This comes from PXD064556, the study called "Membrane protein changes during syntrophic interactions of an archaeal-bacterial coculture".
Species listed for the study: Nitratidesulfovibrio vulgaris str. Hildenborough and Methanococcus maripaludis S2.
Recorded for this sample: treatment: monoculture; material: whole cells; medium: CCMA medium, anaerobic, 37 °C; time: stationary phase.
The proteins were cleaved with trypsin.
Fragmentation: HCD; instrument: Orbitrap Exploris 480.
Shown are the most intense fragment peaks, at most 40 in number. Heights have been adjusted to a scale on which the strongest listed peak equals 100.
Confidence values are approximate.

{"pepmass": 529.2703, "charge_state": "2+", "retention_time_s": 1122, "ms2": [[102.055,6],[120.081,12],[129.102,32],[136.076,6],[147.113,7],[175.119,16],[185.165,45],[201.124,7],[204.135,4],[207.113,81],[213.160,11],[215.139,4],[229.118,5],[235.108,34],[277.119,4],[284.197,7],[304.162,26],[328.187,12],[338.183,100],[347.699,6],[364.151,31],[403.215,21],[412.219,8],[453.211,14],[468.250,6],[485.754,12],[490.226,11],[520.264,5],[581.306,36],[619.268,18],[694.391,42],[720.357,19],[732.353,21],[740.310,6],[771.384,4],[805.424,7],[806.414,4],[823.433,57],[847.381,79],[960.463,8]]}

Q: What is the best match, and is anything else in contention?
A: SFEIKDYR - 99%

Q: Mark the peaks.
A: 102.06 [imm(E)], 120.08 [imm(F)], 136.08 [imm(Y)], 175.12 [y1], 207.11 [a2], 235.11 [b2], 277.12 [internal FE], 338.18 [y2], 347.70 [y5++], 364.15 [b3], 403.22 [y6-H2O++], 412.22 [y6++], 453.21 [y3], 485.75 [y7++], 520.26 [parent-H2O++], 581.31 [y4], 694.39 [y5], 720.36 [b6], 805.42 [y6-H2O], 823.43 [y6]